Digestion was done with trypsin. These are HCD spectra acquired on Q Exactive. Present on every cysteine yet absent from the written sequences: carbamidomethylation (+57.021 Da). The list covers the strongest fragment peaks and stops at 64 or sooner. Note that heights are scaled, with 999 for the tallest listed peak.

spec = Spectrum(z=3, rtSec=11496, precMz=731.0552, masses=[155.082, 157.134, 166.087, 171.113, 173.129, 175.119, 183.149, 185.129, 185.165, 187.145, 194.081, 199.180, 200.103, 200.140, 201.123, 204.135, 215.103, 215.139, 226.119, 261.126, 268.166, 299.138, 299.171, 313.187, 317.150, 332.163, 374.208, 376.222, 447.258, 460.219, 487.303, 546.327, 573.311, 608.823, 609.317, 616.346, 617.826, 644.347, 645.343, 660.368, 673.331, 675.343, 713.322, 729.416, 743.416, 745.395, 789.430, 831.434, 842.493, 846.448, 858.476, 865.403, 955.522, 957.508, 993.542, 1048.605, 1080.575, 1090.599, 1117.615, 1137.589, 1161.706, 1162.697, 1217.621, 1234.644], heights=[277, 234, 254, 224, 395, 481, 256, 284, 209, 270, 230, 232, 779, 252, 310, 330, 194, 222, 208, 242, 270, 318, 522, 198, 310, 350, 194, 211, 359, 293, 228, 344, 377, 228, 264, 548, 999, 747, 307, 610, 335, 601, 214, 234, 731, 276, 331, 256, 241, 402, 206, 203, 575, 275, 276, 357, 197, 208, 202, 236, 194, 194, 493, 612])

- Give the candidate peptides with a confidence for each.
  M[Oxidation]LAQLAVVDPGSFSNVVATAKG
Match confidence: 98%

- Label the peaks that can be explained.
  204.135 = y(2) | 376.222 = y(4) | 447.258 = y(5) | 546.327 = y(6) | 993.542 = y(10) | 1080.575 = y(11) | 1137.589 = y(12) | 1234.644 = y(13) | 617.826 = y(13)++ | 675.343 = y(14)++ | 261.126 = b(2) | 332.163 = b(3) | 460.219 = b(4) | 573.311 = b(5) | 644.347 = b(6) | 743.416 = b(7) | 842.493 = b(8) | 957.508 = b(9) | 1217.621 = y(13)-NH3 | 608.823 = y(13)-H2O++ | 609.317 = y(13)-NH3++ | 268.166 = b(3)-CH4SO | 313.187 = internal-LAQ

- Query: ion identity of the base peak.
  That's y(13)++ at m/z 617.826, in other words the last 13 residues (PGSFSNVVATAKG), charge 2+.